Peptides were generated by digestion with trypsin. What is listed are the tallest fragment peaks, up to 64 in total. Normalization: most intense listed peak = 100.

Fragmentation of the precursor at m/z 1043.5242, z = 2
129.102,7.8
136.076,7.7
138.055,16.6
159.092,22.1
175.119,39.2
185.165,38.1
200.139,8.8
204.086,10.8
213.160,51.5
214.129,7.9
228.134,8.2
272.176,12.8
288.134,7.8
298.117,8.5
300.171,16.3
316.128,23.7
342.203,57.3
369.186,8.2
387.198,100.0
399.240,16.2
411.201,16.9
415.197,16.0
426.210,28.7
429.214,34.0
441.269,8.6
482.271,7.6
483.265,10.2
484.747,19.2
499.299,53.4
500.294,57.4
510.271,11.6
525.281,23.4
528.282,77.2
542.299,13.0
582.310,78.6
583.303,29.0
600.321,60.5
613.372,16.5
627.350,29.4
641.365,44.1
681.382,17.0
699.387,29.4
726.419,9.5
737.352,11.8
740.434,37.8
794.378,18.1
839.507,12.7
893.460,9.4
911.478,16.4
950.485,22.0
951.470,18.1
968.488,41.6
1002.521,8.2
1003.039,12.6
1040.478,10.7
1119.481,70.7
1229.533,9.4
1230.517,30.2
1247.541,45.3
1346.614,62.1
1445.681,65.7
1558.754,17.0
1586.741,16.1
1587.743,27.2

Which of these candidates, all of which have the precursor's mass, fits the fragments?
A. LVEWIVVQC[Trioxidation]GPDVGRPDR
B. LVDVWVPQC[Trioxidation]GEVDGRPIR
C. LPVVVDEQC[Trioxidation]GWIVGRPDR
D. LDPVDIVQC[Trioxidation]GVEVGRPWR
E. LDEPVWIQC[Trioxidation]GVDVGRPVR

Answer: A, LVEWIVVQC[Trioxidation]GPDVGRPDR.

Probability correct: 90%
Annotation:
159.092  W immonium
175.119  y(1)
185.165  a(2)
200.139  int. VQ-CO
213.160  b(2)
214.129  int. GR
228.134  int. VQ
272.176  int. WI-CO
288.134  int. EW-CO
298.117  int. EW-H2O
300.171  int. WI
316.128  int. EW
342.203  b(3)
369.186  y(3)-H2O
387.198  y(3)
399.240  int. WIV
411.201  int. EWI-H2O
415.197  int. VEW
426.210  int. GRPD
429.214  int. EWI
484.747  y(9)++
510.271  b(4)-H2O
525.281  int. PDVGR
528.282  b(4)
582.310  y(5)-H2O
600.321  y(5)
613.372  a(5)
641.365  b(5)
681.382  y(6)-H2O
699.387  y(6)
740.434  b(6)
839.507  b(7)
893.460  y(8)-H2O
911.478  y(8)
950.485  y(9)-H2O
951.470  y(9)-NH3
968.488  y(9)
1119.481  y(10)
1229.533  y(11)-H2O
1230.517  y(11)-NH3
1247.541  y(11)
1346.614  y(12)
1445.681  y(13)
1558.754  y(14)